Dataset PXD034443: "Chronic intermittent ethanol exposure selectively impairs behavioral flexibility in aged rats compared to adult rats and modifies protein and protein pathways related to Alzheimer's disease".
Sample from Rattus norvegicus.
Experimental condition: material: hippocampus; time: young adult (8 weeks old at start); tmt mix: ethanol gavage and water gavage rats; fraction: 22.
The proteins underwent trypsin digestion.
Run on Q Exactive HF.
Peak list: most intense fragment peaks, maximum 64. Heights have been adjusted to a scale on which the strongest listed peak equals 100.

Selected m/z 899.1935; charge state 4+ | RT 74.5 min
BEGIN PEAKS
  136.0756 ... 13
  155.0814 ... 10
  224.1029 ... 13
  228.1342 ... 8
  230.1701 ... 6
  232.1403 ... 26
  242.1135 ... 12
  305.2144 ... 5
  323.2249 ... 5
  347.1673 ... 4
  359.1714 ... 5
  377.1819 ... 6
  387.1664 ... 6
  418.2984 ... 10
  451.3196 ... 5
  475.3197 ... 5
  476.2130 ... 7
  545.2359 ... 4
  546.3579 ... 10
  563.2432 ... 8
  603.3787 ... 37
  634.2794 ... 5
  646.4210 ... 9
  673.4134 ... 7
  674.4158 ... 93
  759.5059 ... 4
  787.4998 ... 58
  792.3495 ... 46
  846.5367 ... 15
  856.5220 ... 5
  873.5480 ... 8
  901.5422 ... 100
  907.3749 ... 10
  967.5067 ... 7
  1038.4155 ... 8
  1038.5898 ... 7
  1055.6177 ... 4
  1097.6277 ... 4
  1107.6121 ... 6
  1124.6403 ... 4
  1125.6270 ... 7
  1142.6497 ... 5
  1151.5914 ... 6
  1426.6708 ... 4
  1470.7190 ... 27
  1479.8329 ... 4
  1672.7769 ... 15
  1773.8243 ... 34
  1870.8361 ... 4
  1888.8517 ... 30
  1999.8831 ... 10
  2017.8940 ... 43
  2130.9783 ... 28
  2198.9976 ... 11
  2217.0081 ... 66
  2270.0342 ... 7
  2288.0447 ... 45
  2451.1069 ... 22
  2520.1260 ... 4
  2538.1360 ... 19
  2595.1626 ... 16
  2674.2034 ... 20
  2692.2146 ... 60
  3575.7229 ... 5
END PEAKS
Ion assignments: 232.1403 -> y2 | 347.1673 -> y3 | 476.2130 -> y4 | 563.2432 -> y5 | 634.2794 -> y6 | 792.3495 -> y8 | 907.3749 -> y9 | 1038.4155 -> y10 | 1470.7190 -> y11 | 1672.7769 -> y13 | 1773.8243 -> y14 | 1888.8517 -> y15 | 2017.8940 -> y16 | 2130.9783 -> y17 | 418.2984 -> b1 | 475.3197 -> b2 | 546.3579 -> b3 | 603.3787 -> b4 | 674.4158 -> b5 | 787.4998 -> b6 | 901.5422 -> b7 | 1055.6177 -> b9 | 1142.6497 -> b10 | 545.2359 -> y5-H2O | 1870.8361 -> y15-H2O | 1999.8831 -> y16-H2O | 1038.5898 -> b9-NH3 | 1124.6403 -> b10-H2O | 1125.6270 -> b10-NH3 | 646.4210 -> a5 | 759.5059 -> a6 | 873.5480 -> a7 | 155.0814 -> internal-PG | 224.1029 -> internal-PGS-H2O | 228.1342 -> internal-LN | 242.1135 -> internal-PGS | 136.0756 -> imm(Y) | 305.2144 -> intact tag
Rank 1: (+304.21)-LGAGALNPGSYASLEDTSDK(+304.21)MDGTASEDGR (prob. 99%)
Elemental formula: C137[13C]14H243N37[15N]4O57S
Mass error: +0.0 ppm
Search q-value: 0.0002
Protein: CLIP-associating protein 2 (Clasp2, Q99JD4)
Residues: 401-430
Precursor neutral mass: 3592.745 Da
Order not fixed by the main ion series: P8-G9, Y11-S13, S18-D19, G23-T24, G29-R30